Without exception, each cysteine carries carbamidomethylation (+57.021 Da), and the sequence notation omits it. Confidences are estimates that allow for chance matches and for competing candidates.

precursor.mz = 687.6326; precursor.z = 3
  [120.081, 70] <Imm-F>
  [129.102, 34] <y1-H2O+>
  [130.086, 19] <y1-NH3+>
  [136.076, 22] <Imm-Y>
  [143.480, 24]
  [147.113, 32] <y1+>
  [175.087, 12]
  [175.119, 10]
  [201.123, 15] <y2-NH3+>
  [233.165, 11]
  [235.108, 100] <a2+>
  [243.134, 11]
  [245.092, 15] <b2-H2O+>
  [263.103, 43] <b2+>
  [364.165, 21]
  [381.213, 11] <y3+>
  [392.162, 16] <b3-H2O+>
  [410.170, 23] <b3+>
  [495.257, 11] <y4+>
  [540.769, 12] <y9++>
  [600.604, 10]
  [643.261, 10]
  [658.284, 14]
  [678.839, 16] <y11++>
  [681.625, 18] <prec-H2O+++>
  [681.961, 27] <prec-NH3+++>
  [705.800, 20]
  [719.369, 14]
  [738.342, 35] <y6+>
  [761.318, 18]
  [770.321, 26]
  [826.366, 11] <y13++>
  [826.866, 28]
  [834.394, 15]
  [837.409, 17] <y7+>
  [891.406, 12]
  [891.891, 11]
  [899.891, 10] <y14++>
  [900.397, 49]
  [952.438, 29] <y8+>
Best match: DFFIEYLKDVNENYAK + an iron(III) ion in place of three protons (+52.911 Da) (site open)
Confidence: strong
Measured neutral mass: 2059.876 Da

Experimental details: Derived from Caenorhabditis elegans. Sample conditions: treatment: BS3 cross-linking; dose: 0.5 mM BS3; extract: in-gel trypsin digest of cross-linked bands. The proteins underwent trypsin digestion. Acquisition instrument: Orbitrap Ascend.